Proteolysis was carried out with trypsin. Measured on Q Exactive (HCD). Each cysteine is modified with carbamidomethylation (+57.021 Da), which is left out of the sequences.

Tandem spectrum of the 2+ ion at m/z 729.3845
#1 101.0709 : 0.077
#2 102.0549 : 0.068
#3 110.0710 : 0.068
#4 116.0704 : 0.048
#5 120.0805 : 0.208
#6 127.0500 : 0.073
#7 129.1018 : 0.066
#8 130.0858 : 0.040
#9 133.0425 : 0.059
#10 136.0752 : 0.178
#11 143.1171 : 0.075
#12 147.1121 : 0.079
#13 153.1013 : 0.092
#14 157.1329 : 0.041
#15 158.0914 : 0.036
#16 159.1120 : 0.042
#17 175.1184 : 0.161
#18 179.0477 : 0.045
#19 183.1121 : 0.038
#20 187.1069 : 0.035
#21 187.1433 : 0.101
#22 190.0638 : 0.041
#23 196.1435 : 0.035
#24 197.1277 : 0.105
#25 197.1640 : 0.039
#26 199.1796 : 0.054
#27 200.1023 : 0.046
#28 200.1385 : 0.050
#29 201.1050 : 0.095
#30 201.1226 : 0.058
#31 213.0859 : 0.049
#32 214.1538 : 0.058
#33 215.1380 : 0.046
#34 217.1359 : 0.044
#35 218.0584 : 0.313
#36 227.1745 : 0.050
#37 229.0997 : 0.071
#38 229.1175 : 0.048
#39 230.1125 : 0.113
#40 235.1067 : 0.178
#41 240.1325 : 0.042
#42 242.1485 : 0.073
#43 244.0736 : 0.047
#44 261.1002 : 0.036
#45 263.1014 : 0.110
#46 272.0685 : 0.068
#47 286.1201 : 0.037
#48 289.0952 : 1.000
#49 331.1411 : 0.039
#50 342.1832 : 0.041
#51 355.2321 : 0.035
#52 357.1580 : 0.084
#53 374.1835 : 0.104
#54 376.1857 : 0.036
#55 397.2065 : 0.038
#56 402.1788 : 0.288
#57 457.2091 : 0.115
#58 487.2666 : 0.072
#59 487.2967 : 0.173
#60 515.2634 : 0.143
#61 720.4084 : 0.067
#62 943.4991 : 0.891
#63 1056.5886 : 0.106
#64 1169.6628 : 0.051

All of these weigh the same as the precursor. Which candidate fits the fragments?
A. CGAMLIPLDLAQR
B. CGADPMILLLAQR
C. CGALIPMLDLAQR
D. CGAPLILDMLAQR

Candidate C.

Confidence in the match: confident
Annotation:
101.0709,Imm-Q
133.0425,a1+
158.0914,y1-NH3+
175.1184,y1+
190.0638,a2+
199.1796,int LI-CO
200.1023,int AQ
201.1050,int PM-CO
201.1226,int LD-CO
218.0584,b2+
227.1745,int LI
229.0997,int PM
229.1175,int LD
242.1485,int GAL
261.1002,a3+
289.0952,b3+
342.1832,int IPM
355.2321,int GALI
374.1835,a4+
402.1788,b4+
457.2091,int PMLD
487.2666,a5+
487.2967,y4+
515.2634,b5+
943.4991,y8+
1056.5886,y9+
1169.6628,y10+